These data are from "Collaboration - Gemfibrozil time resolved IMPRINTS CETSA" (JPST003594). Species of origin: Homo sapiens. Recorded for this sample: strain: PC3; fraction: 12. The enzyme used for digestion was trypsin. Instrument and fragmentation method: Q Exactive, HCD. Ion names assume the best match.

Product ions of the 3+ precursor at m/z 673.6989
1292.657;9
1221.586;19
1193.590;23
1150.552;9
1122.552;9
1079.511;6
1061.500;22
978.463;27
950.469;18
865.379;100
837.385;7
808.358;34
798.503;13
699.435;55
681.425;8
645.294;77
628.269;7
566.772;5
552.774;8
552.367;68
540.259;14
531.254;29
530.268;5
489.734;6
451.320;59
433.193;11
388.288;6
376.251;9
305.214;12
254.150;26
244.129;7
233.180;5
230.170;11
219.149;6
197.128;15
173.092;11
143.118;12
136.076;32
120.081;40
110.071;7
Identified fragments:
ion	m/z
imm(F)	120.081
imm(Y)	136.076
int TA	173.092
int TAA	244.129
tag ion	305.214
b8++	433.193
y1	451.320
b9++	489.734
b5	530.268
b10-H2O++	531.254
b10++	540.259
y2	552.367
b11-H2O++	566.772
b6-NH3	628.269
b6	645.294
y3-H2O	681.425
y3	699.435
y4	798.503
b7	808.358
a8	837.385
b8	865.379
a9	950.469
b9	978.463
b10-H2O	1061.500
b10	1079.511
a11	1122.552
b11	1150.552
a12	1193.590
b12	1221.586
Proposed peptide: RANSTDYGLTAAVFTK(tmtpro) (confidence 99%)
PTMs: a TMTpro tag on K16
Molecular formula: C83[13C]7H144N22[15N]2O28
Intensity explained: 87%
Cleavages seen: 11 of 15
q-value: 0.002
Source protein: Retinaldehyde dehydrogenase 3 (ALDH1A3, P47895)
Residues: 431-446
Taxon: Homo sapiens